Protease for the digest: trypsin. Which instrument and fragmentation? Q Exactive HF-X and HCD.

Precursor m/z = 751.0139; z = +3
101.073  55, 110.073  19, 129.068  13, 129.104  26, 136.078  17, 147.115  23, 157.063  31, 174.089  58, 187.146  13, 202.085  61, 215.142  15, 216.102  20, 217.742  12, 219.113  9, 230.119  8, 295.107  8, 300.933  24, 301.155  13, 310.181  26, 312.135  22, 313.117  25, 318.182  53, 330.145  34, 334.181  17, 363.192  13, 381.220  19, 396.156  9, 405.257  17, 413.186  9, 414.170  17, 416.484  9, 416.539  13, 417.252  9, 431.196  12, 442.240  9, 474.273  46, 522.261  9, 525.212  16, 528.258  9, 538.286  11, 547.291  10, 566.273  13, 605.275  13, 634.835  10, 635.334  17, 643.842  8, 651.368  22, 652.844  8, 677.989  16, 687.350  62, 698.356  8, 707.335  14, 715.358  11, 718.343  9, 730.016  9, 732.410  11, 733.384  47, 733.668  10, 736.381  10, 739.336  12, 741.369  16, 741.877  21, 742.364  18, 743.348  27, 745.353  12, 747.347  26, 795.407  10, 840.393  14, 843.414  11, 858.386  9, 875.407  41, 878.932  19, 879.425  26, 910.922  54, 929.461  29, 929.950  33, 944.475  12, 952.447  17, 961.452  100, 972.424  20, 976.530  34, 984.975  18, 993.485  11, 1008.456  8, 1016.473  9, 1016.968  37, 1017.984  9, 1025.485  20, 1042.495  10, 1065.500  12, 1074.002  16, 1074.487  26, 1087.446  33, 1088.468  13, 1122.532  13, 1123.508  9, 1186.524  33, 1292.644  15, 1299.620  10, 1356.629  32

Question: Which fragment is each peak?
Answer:
* 101.073 = Imm-Q
* 110.073 = Imm-H
* 129.104 = y1-H2O
* 136.078 = Imm-Y
* 147.115 = y1
* 174.089 = a2
* 202.085 = b2
* 301.155 = internal-QTA
* 310.181 = y2
* 312.135 = b3-H2O
* 313.117 = b3-NH3
* 330.145 = b3
* 381.220 = y3
* 413.186 = b4-H2O
* 414.170 = b4-NH3
* 431.196 = b4
* 528.258 = y4
* 743.348 = y6
* 745.353 = precursor-NH3^3+
* 747.347 = y13^2+
* 843.414 = y16-CH4SO^2+
* 858.386 = y7
* 875.407 = y16^2+
* 878.932 = y17-CH4SO^2+
* 910.922 = y17^2+
* 952.447 = y18-H2O^2+
* 961.452 = y18^2+
* 972.424 = y8
* 993.485 = y19-CH4SO^2+
* 1016.473 = y19-H2O^2+
* 1016.968 = y19-NH3^2+
* 1025.485 = y19^2+
* 1087.446 = y9
* 1186.524 = y10
* 1299.620 = y11
* 1356.629 = y12

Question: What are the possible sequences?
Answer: NSQTAANAHGIVDNDSQM[+15.9949]AYK - very high

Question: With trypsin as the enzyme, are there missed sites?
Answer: None were missed.